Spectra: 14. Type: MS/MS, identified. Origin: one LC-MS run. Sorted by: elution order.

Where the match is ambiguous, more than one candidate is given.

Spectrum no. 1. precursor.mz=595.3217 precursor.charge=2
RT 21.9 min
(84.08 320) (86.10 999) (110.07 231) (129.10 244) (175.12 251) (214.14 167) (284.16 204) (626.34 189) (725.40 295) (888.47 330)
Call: STLYVQSHVR (90%)
Precursor error: +3.1 ppm
Fragment ions:
(84.08 320)(unassigned) (86.10 999)(L/I immonium) (110.07 231)(H immonium) (129.10 244)(unassigned) (175.12 251)(y1+) (214.14 167)(unassigned) (284.16 204)(b3-H2O+) (626.34 189)(y5+) (725.40 295)(y6+) (888.47 330)(y7+)

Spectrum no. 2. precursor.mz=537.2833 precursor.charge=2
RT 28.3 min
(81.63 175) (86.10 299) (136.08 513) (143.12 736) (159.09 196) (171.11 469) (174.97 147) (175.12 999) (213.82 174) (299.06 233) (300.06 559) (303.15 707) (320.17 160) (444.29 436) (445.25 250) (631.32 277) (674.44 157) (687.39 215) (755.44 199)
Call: VATDELQAAR (90%)
Precursor error: +0.7 ppm
Fragment ions:
(81.63 175)(unassigned) (86.10 299)(L/I immonium) (136.08 513)(unassigned) (143.12 736)(a2+) (159.09 196)(unassigned) (171.11 469)(b2+) (174.97 147)(unassigned) (175.12 999)(y1+) (213.82 174)(unassigned) (299.06 233)(unassigned) (300.06 559)(unassigned) (303.15 707)(unassigned) (320.17 160)(unassigned) (444.29 436)(unassigned) (445.25 250)(y4+) (631.32 277)(unassigned) (674.44 157)(unassigned) (687.39 215)(y6+) (755.44 199)(unassigned)

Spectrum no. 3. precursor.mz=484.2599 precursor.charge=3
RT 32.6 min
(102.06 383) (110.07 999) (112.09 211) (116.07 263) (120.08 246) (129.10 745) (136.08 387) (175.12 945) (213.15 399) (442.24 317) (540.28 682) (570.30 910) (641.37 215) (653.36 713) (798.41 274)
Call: VRGEQVEITTYR (90%)
Precursor error: +0.2 ppm
Fragment ions:
(102.06 383)(E immonium) (110.07 999)(unassigned) (112.09 211)(R-NH3 immonium) (116.07 263)(unassigned) (120.08 246)(unassigned) (129.10 745)(unassigned) (136.08 387)(Y immonium) (175.12 945)(y1+) (213.15 399)(unassigned) (442.24 317)(b4+) (540.28 682)(y4+) (570.30 910)(b5+) (641.37 215)(unassigned) (653.36 713)(y5+) (798.41 274)(b7+)

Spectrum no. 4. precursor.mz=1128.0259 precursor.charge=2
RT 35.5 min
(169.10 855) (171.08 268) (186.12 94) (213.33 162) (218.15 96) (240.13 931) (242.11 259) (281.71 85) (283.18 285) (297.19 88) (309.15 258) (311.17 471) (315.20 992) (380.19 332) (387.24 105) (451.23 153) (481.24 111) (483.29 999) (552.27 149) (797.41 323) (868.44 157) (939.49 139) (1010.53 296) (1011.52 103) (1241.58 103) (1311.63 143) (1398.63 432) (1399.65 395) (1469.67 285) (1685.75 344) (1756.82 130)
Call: TSAPAAASEASADDAAAGQEPAPAK (99%)
Precursor error: +1.0 ppm
Fragment ions:
(169.10 855)(internal AP) (171.08 268)(b2-H2O+) (186.12 94)(unassigned) (213.33 162)(unassigned) (218.15 96)(y2+) (240.13 931)(internal APA) (242.11 259)(b3-H2O+) (281.71 85)(unassigned) (283.18 285)(unassigned) (297.19 88)(y3-H2O+) (309.15 258)(unassigned) (311.17 471)(internal APAA) (315.20 992)(y3+) (380.19 332)(unassigned) (387.24 105)(unassigned) (451.23 153)(unassigned) (481.24 111)(b6-H2O+) (483.29 999)(y5+) (552.27 149)(b7-H2O+) (797.41 323)(y8+) (868.44 157)(y9+) (939.49 139)(y10+) (1010.53 296)(y11+) (1011.52 103)(unassigned) (1241.58 103)(unassigned) (1311.63 143)(y14+) (1398.63 432)(y15+) (1399.65 395)(unassigned) (1469.67 285)(y16+) (1685.75 344)(y18+) (1756.82 130)(y19+)

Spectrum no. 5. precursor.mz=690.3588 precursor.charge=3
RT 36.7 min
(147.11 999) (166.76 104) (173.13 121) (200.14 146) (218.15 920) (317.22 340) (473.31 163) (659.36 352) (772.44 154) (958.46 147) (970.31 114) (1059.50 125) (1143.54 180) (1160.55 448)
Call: SLRGEESAAGTTHIADGVVAK (90%)
Precursor error: -0.2 ppm
Fragment ions:
(147.11 999)(y1+) (166.76 104)(unassigned) (173.13 121)(a2+) (200.14 146)(y2-H2O+) (218.15 920)(y2+) (317.22 340)(y3+) (473.31 163)(y5+) (659.36 352)(y7+) (772.44 154)(y8+) (958.46 147)(b10+) (970.31 114)(unassigned) (1059.50 125)(b11+) (1143.54 180)(b12-NH3+) (1160.55 448)(b12+)

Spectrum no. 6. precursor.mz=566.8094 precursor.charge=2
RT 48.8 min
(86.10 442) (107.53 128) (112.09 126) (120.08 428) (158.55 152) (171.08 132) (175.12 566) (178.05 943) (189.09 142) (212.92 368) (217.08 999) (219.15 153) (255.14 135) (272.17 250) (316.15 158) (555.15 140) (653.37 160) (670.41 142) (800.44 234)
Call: TDVFELRPR (99%)
Precursor error: +0.5 ppm
Fragment ions:
(86.10 442)(L/I immonium) (107.53 128)(unassigned) (112.09 126)(R-NH3 immonium) (120.08 428)(F immonium) (158.55 152)(unassigned) (171.08 132)(unassigned) (175.12 566)(y1+) (178.05 943)(unassigned) (189.09 142)(a2+) (212.92 368)(unassigned) (217.08 999)(b2+) (219.15 153)(unassigned) (255.14 135)(y2-NH3+) (272.17 250)(y2+) (316.15 158)(b3+) (555.15 140)(unassigned) (653.37 160)(y5-NH3+) (670.41 142)(y5+) (800.44 234)(y6-NH3+)

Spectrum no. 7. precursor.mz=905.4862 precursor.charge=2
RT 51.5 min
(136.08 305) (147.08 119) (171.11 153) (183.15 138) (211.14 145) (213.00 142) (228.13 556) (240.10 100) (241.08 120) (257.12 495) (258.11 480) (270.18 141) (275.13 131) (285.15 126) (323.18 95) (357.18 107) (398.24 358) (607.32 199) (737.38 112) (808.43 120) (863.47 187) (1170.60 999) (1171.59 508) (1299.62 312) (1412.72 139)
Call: LGVQIEPQHATYGQIR (90%)
Precursor error: +2.5 ppm
Fragment ions:
(136.08 305)(Y immonium) (147.08 119)(unassigned) (171.11 153)(b2+) (183.15 138)(unassigned) (211.14 145)(unassigned) (213.00 142)(unassigned) (228.13 556)(unassigned) (240.10 100)(unassigned) (241.08 120)(unassigned) (257.12 495)(unassigned) (258.11 480)(unassigned) (270.18 141)(b3+) (275.13 131)(unassigned) (285.15 126)(internal GVQ) (323.18 95)(unassigned) (357.18 107)(unassigned) (398.24 358)(b4+) (607.32 199)(unassigned) (737.38 112)(unassigned) (808.43 120)(y7+) (863.47 187)(unassigned) (1170.60 999)(y10+) (1171.59 508)(unassigned) (1299.62 312)(unassigned) (1412.72 139)(y12+)

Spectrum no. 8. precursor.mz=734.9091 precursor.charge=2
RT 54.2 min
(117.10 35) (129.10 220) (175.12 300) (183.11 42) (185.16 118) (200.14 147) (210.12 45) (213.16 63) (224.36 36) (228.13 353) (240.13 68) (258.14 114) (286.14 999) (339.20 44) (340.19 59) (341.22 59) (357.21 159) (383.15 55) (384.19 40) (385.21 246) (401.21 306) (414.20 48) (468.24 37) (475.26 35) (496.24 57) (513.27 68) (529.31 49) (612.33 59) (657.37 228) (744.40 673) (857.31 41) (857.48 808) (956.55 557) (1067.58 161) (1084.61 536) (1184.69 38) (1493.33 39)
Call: GDLVQVISGAKPER (99%)
Precursor error: -0.6 ppm
Fragment ions:
(117.10 35)(unassigned) (129.10 220)(unassigned) (175.12 300)(y1+) (183.11 42)(unassigned) (185.16 118)(internal LV-CO) (200.14 147)(internal AK) (210.12 45)(unassigned) (213.16 63)(internal LV) (224.36 36)(unassigned) (228.13 353)(internal VQ) (240.13 68)(unassigned) (258.14 114)(a3+) (286.14 999)(b3+) (339.20 44)(unassigned) (340.19 59)(unassigned) (341.22 59)(internal LVQ) (357.21 159)(a4+) (383.15 55)(unassigned) (384.19 40)(y3-NH3+) (385.21 246)(b4+) (401.21 306)(y3+) (414.20 48)(unassigned) (468.24 37)(unassigned) (475.26 35)(unassigned) (496.24 57)(b5-NH3+) (513.27 68)(b5+) (529.31 49)(y4+) (612.33 59)(b6+) (657.37 228)(y6+) (744.40 673)(y7+) (857.31 41)(unassigned) (857.48 808)(y8+) (956.55 557)(y9+) (1067.58 161)(y10-NH3+) (1084.61 536)(y10+) (1184.69 38)(unassigned) (1493.33 39)(unassigned)

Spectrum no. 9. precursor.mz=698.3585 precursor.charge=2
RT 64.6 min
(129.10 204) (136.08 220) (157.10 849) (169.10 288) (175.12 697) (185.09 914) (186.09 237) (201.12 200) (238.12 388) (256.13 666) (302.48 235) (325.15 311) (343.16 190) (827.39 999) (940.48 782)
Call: SPASLLTTYSAER (99%)
Precursor error: -1.2 ppm
Fragment ions:
(129.10 204)(unassigned) (136.08 220)(Y immonium) (157.10 849)(a2+) (169.10 288)(internal PA) (175.12 697)(y1+) (185.09 914)(b2+) (186.09 237)(unassigned) (201.12 200)(internal SL) (238.12 388)(b3-H2O+) (256.13 666)(b3+) (302.48 235)(unassigned) (325.15 311)(b4-H2O+) (343.16 190)(b4+) (827.39 999)(y7+) (940.48 782)(y8+)

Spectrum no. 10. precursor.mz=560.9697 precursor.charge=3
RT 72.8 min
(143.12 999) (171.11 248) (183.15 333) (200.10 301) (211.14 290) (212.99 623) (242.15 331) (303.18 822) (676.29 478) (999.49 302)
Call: AVAAAGAVAPLIEEDARG (90%)
Precursor error: +1.8 ppm
Fragment ions:
(143.12 999)(a2+) (171.11 248)(b2+) (183.15 333)(internal PL-CO) (200.10 301)(internal AAG) (211.14 290)(internal PL) (212.99 623)(unassigned) (242.15 331)(b3+) (303.18 822)(y3+) (676.29 478)(y6+) (999.49 302)(y9+)

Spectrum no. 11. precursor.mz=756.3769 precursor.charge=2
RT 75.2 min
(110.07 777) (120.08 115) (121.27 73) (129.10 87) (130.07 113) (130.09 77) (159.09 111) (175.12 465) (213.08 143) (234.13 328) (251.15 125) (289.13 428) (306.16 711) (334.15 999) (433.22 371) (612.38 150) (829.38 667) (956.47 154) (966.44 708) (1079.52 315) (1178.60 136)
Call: WFVIHSYAGFER (90%)
Precursor error: +2.3 ppm
Fragment ions:
(110.07 777)(H immonium) (120.08 115)(F immonium) (121.27 73)(unassigned) (129.10 87)(unassigned) (130.07 113)(unassigned) (130.09 77)(unassigned) (159.09 111)(W immonium) (175.12 465)(y1+) (213.08 143)(unassigned) (234.13 328)(unassigned) (251.15 125)(internal IH) (289.13 428)(unassigned) (306.16 711)(a2+) (334.15 999)(b2+) (433.22 371)(b3+) (612.38 150)(unassigned) (829.38 667)(y7+) (956.47 154)(unassigned) (966.44 708)(y8+) (1079.52 315)(y9+) (1178.60 136)(y10+)

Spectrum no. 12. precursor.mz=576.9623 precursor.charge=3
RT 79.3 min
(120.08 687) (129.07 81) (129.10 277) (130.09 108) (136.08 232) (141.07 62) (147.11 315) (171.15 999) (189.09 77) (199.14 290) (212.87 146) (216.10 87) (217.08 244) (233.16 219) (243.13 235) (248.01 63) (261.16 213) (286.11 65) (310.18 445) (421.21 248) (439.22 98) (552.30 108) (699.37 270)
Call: VVTDSQGTELFLEYK (90%)
Precursor error: +1.9 ppm
Fragment ions:
(120.08 687)(F immonium) (129.07 81)(unassigned) (129.10 277)(y1-H2O+) (130.09 108)(y1-NH3+) (136.08 232)(Y immonium) (141.07 62)(unassigned) (147.11 315)(y1+) (171.15 999)(a2+) (189.09 77)(internal TD-CO) (199.14 290)(b2+) (212.87 146)(unassigned) (216.10 87)(internal SQ) (217.08 244)(internal TD) (233.16 219)(internal LF-CO) (243.13 235)(internal EL) (248.01 63)(unassigned) (261.16 213)(internal LF) (286.11 65)(unassigned) (310.18 445)(y2+) (421.21 248)(y3-H2O+) (439.22 98)(y3+) (552.30 108)(y4+) (699.37 270)(y5+)

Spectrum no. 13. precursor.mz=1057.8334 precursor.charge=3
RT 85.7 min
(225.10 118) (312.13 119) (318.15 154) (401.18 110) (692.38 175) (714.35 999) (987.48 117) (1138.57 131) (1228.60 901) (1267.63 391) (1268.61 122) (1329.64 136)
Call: SHSPVALFDALEPGYEETPSGSSVPAQNER (90%)
Precursor error: -0.3 ppm
Fragment ions:
(225.10 118)(b2+) (312.13 119)(b3+) (318.15 154)(internal PGY) (401.18 110)(y3-NH3+) (692.38 175)(b7+) (714.35 999)(y6+) (987.48 117)(y9+) (1138.57 131)(unassigned) (1228.60 901)(y12+) (1267.63 391)(b12+) (1268.61 122)(unassigned) (1329.64 136)(y13+)

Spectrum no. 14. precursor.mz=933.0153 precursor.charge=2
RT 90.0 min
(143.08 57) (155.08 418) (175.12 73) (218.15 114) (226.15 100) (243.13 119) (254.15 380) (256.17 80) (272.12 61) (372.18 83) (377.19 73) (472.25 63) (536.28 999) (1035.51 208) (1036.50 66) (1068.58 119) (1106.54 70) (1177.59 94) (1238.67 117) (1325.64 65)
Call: AALEELVAPAHAVFLDAK (90%)
Precursor error: +3.5 ppm
Fragment ions:
(143.08 57)(b2+) (155.08 418)(unassigned) (175.12 73)(unassigned) (218.15 114)(y2+) (226.15 100)(unassigned) (243.13 119)(unassigned) (254.15 380)(unassigned) (256.17 80)(b3+) (272.12 61)(unassigned) (372.18 83)(unassigned) (377.19 73)(unassigned) (472.25 63)(unassigned) (536.28 999)(unassigned) (1035.51 208)(unassigned) (1036.50 66)(unassigned) (1068.58 119)(y10+) (1106.54 70)(unassigned) (1177.59 94)(unassigned) (1238.67 117)(y12+) (1325.64 65)(unassigned)

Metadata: The sample originates from Microbacterium sp. LEw-1055. Experimental condition: strain: Viu22. Cleaved with trypsin. Recorded on Q Exactive HF.